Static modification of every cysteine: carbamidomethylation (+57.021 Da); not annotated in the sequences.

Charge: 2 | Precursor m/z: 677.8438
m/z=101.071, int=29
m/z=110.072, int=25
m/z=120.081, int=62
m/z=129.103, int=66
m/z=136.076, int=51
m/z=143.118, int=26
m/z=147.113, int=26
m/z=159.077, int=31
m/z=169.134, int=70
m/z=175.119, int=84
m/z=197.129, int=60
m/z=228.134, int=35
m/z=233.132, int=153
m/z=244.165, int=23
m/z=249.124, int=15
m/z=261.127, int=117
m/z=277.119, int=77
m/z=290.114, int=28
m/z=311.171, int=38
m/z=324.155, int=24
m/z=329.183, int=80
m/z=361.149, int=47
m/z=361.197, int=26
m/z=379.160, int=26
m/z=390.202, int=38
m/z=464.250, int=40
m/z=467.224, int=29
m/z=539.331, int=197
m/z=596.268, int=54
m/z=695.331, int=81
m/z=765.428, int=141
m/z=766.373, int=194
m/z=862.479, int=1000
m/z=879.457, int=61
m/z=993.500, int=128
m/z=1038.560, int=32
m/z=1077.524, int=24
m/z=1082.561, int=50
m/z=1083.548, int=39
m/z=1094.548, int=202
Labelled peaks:
| m/z | ion |
|---|---|
| 1094.548 | y9 |
| 766.373 | y6 |
| 233.132 | a2 |
| 993.500 | y8 |
| 261.127 | b2 |
| 175.119 | y1 |
| 695.331 | y5 |
| 329.183 | internal LTN |
| 879.457 | y7 |
| 197.129 | b2-64 |
| 596.268 | y4 |
| 136.076 | Y immonium |
| 311.171 | internal LTN-18 |
| 467.224 | y3 |
| 1077.524 | y9-17 |
Candidate: M[+15.9949]LTNLAVEYER
P(correct): 0.90
Runners-up: n/a
PTMs: oxidation on M1 | Elemental formula: C58H95N15O20S | Theoretical neutral mass: 1353.6599 Da | Mass error: +9.7 ppm | Explained intensity: 38% | Bond coverage: 8 of 10 | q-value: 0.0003 | Protein's organism: Sordaria macrospora

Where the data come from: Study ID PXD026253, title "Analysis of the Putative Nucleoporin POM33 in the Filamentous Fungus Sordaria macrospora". The analysed material came from Sordaria macrospora. Experimental condition: material: mycelium; medium: biomalt maize medium (BMM), liquid; time: 3 days growth; extract: anti-TagRFP-T pulldown, in-gel tryptic digest. Digested with trypsin. What were the spectra measured on? Q Exactive HF. Fragment peaks have been charge-reduced to 1+ wherever their charge could be determined.